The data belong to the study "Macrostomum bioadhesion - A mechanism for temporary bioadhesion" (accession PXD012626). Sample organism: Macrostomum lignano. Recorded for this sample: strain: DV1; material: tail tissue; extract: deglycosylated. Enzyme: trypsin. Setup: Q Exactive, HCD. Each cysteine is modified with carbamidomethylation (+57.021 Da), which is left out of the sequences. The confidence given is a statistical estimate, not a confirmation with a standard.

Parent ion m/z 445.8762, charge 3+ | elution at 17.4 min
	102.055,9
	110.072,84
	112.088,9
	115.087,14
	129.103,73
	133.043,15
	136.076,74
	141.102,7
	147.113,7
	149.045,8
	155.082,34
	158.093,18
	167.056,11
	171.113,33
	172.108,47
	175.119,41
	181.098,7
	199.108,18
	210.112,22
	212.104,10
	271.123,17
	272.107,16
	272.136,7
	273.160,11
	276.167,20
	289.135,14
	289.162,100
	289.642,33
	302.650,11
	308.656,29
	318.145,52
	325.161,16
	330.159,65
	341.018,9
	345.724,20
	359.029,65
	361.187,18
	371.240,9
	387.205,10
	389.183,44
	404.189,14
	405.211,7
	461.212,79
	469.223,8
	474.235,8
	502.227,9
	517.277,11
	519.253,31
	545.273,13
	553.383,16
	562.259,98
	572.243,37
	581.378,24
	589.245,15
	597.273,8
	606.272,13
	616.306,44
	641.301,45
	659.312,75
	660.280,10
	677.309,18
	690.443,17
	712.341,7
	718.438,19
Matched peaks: 175.119: y1, 289.162: y3, 404.189: y4, 461.212: y5, 562.259: y6, 659.312: y7, 330.159: y7++, 289.135: b2, 606.272: b5, 677.309: b6, 158.093: y1-NH3, 272.136: y3-NH3, 641.301: y7-H2O, 712.341: y8-H2O, 271.123: b2-H2O, 272.107: b2-NH3, 589.245: b5-NH3, 660.280: b6-NH3, 572.243: b12-H2O++, 133.043: a1, 155.082: int(PG), 171.113: int(PT-CO), 181.098: int(PT-H2O), 199.108: int(PT), 318.145: int(PGY), 389.183: int(PGYA), 112.088: Imm-R-NH3, 136.076: Imm-Y
Match: CKPGYAPTGDGGR (very high)
Mods: only the fixed ones
Mass error: +2.3 ppm
Matched intensity: 56%
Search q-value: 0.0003
Probably co-isolated: LTRPLHPNETR, 3+, precursor 445.25. Ions: 276.167: y2, 371.240: b3, 405.211: y3, 519.253: y4, 581.378: b5, 616.306: y5, 718.438: b6